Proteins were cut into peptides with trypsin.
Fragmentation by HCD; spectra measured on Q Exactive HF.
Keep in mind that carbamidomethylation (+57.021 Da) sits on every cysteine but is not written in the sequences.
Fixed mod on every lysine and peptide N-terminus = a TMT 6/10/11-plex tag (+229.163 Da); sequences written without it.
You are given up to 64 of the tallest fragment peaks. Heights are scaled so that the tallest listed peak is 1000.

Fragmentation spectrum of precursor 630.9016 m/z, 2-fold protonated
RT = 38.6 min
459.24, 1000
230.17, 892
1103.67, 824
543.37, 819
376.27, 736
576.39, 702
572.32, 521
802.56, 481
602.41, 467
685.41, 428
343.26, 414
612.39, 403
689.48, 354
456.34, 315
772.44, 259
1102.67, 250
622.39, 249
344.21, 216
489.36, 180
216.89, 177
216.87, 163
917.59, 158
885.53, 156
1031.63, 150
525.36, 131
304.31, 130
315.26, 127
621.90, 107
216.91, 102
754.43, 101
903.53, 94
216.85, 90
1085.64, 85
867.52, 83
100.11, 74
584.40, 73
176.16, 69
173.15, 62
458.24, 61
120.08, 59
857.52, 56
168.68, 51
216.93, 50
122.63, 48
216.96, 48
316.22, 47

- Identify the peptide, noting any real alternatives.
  {"NDLISIK": 0.99}

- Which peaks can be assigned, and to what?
  230.17 whole tag; 316.22 a1; 344.21 b1; 376.27 y1; 459.24 b2; 489.36 y2; 572.32 b3; 576.39 y3; 621.90 p-H2O^2+; 622.39 p-NH3^2+; 685.41 b4; 689.48 y4; 754.43 b5-H2O; 772.44 b5; 802.56 y5; 867.52 b6-H2O; 885.53 b6; 917.59 y6